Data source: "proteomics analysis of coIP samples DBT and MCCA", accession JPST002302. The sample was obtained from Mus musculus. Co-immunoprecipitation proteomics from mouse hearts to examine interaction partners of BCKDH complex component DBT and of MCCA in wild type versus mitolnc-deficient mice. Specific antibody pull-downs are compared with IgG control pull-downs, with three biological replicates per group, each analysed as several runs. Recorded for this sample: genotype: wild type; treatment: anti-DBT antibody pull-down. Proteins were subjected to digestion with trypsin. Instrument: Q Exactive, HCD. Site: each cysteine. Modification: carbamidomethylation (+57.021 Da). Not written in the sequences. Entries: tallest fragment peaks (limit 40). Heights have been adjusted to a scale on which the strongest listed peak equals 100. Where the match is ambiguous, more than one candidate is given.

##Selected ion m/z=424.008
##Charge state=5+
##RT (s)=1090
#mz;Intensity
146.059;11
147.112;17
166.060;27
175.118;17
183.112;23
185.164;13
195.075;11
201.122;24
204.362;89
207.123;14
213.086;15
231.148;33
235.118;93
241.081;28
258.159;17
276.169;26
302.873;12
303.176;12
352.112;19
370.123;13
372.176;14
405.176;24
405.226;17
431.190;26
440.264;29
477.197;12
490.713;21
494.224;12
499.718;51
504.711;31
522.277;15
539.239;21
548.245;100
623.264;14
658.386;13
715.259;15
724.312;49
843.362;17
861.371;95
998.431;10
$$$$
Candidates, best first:
* KFFQEEVIPHHTEW(diox)EK (confidence 0.85)
Mods: dioxidation on W14
Elemental formula: C98H138N24O29
Intensity explained: 59%
Cleavages seen: 8 of 15
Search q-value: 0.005
Protein's organism: Mus musculus
Observed mass: 2115.004 Da
Residues whose order the peaks leave open: K1-F2, F3-I8, W14-E15
Peak labels: [(147.112, "y1"), (494.224, "y3"), (623.264, "y4"), (724.312, "y5"), (861.371, "y6"), (431.190, "y6++"), (998.431, "y7"), (499.718, "y7++"), (548.245, "y8++"), (276.169, "b2"), (477.197, "y3-NH3"), (843.362, "y6-H2O"), (490.713, "y7-H2O++"), (539.239, "y8-H2O++"), (258.159, "b2-H2O"), (405.226, "b3-H2O"), (207.123, "internal PH-CO"), (235.118, "internal PH"), (372.176, "internal PHH"), (405.176, "internal FQE")]